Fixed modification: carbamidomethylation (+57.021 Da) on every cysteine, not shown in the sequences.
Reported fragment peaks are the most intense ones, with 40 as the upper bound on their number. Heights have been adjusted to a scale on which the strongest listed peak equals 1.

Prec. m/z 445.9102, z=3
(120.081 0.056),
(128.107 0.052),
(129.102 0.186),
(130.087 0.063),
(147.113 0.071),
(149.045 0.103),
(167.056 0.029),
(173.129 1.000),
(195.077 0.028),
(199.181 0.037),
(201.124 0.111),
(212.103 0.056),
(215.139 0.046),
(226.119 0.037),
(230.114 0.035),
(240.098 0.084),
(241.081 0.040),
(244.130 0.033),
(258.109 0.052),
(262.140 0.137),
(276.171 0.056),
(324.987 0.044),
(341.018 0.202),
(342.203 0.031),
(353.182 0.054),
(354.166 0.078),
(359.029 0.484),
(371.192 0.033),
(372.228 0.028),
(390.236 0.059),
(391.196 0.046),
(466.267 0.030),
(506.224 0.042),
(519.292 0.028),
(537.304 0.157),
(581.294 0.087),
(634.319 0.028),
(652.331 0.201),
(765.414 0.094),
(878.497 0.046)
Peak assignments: 120.081 immonium F, 129.102 y1-H2O, 130.087 y1-NH3, 147.113 y1, 173.129 a2, 201.124 b2, 230.114 internal-QE-CO, 240.098 internal-QE-H2O, 244.130 y2-H2O, 258.109 internal-QE, 262.140 y2, 276.171 internal-FK, 342.203 internal-LLD, 353.182 internal-LQE-H2O, 371.192 internal-LQE, 372.228 y3-H2O, 390.236 y3, 391.196 internal-DFK, 506.224 internal-DFKD, 519.292 y4-H2O, 537.304 y4, 634.319 y5-H2O, 652.331 y5, 765.414 y6, 878.497 y7
Putative peptide: SLQELLDFKDK, 0.99
Formula: C60H98N14O20; Precursor mass error: +0.4 ppm; Matched intensity: 67%; Bond coverage: 8 of 10; Protein's organism: Homo sapiens; Observed mass: 1334.709 Da; Order not shown by the fragments: S1-L2, Q3-E4

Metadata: The sample was sourced from Homo sapiens. The fragmentation method was HCD.